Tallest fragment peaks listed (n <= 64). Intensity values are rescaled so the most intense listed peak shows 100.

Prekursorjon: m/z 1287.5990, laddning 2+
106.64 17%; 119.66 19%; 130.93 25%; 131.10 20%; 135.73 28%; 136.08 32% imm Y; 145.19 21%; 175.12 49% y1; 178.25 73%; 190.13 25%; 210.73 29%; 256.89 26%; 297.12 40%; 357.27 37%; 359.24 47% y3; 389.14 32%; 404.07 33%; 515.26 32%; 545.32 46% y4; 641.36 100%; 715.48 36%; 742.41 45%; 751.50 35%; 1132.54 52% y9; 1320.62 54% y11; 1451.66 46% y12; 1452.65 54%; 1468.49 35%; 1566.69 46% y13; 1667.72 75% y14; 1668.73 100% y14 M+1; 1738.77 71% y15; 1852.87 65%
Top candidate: VFANGAYLATDMTSSNEQEWLAR
Estimated confidence: 90%
Close rivals: none close
Precursor error: -0.9 ppm; Intensity explained: 43%; Backbone bonds with an ion: 9 of 22; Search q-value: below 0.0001; Neutral mass: 2573.183 Da; Residues the ladder does not order: V1-L8, T13-S14, S15-E19, L21-A22

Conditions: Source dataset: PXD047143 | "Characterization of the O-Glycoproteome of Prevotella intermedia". The biological source of the sample is Prevotella intermedia ATCC 25611 = DSM 20706. Sample details: strain: ATCC 25611. Cleaved with trypsin. Which instrument? Orbitrap Fusion Lumos.